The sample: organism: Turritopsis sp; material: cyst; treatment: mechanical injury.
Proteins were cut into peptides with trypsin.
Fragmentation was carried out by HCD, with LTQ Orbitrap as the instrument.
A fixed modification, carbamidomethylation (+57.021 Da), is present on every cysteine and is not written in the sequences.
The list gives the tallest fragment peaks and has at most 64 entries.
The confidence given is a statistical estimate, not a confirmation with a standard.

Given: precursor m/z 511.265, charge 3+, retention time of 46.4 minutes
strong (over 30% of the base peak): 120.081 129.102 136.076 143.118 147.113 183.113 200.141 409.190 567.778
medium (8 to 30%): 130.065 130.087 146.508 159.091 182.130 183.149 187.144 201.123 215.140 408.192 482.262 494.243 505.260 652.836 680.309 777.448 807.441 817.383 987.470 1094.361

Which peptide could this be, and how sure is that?
QVGLFGIHEICMK - 99%

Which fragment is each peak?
{"immonium F": 120.08, "y1-H2O": 129.10, "y1-NH3": 130.09, "y1": 147.11, "a2": 200.14, "y6^2": 409.19, "b9-H2O^2": 482.26, "y8^2": 494.24, "prec-H2O^3": 505.26, "y9^2": 567.78, "y11^2": 652.84, "y5": 680.31, "y6": 817.38, "y8": 987.47}

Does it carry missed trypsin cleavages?
No site was missed.

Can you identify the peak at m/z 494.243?
The ion observed at m/z 494.243 is y8^2. It represents the last 8 residues (GIHEICMK), charge 2+.